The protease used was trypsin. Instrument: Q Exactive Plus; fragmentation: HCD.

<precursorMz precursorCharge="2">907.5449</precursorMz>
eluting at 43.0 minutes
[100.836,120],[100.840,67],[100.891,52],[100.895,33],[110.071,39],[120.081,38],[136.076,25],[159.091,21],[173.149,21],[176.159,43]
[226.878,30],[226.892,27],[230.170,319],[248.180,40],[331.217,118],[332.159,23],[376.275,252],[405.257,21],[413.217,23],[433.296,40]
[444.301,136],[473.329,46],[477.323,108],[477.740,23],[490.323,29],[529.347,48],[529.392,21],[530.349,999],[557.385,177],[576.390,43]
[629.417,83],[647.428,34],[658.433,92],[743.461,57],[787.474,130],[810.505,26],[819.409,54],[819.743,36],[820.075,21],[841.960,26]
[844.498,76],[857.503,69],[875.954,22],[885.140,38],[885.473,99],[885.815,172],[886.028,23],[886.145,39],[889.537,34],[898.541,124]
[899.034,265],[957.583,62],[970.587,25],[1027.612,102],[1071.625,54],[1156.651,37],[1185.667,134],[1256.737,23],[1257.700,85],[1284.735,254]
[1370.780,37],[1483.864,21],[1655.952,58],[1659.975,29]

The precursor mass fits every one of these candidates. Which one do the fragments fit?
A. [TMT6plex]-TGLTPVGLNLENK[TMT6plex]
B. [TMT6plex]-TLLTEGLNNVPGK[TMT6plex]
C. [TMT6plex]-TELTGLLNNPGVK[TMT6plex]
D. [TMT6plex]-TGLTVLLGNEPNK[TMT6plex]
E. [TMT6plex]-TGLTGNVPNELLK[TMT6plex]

Option B: [TMT6plex]-TLLTEGLNNVPGK[TMT6plex].

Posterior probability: 99%
What each peak is: 230.170: cleaved tag; 331.217: b1; 376.275: y1; 433.296: y2; 444.301: b2; 529.392: a3; 530.349: y3; 557.385: b3; 629.417: y4; 658.433: b4; 743.461: y5; 787.474: b5; 844.498: b6; 857.503: y6; 898.541: precursor-H2O 2+; 899.034: precursor-NH3 2+; 957.583: b7; 970.587: y7; 1027.612: y8; 1071.625: b8; 1156.651: y9; 1185.667: b9; 1256.737: a10; 1257.700: y10; 1284.735: b10; 1370.780: y11; 1483.864: y12